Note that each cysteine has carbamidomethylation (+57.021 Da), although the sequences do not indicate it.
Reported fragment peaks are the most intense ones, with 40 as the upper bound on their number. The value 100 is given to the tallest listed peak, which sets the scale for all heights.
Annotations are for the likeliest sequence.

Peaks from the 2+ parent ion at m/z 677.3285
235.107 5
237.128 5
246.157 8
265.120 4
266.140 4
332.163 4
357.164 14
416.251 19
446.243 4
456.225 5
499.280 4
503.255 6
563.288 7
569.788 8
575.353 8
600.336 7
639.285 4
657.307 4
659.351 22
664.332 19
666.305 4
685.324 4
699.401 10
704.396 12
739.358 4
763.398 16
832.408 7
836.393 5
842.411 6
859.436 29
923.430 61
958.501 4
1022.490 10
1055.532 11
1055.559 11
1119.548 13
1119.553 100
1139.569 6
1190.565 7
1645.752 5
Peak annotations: y4 at 416.251, y5 at 563.288, y6 at 664.332, y7 at 763.398, y8 at 923.430, y9 at 1022.490, y10 at 1119.553, b2 at 235.107, b3 at 332.163, y6-CH4SO at 600.336, y7-CH4SO at 699.401, y8-CH4SO at 859.436, y9-CH4SO at 958.501, y10-CH4SO at 1055.559, internal-PVCV at 456.225
Candidate peptides: {"YAPVCVTM[+15.9949]PTAK": 0.99}
PTMs: oxidation on M8 | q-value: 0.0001 | Species: Arabidopsis thaliana | Measured neutral mass: 1352.642 Da | Order not fixed by the main ion series: Y1-A2, P9-K12

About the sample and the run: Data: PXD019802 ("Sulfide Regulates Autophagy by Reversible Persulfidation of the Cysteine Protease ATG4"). Sample organism: Arabidopsis thaliana. Sample details: genotype: wild type; material: leaf; treatment: abscisic acid; time: 3 h; medium: soil; extract: persulfidated proteins (tag-switch, streptavidin enrichment). Proteolytic enzyme: trypsin. Instrument for these spectra: TripleTOF 5600.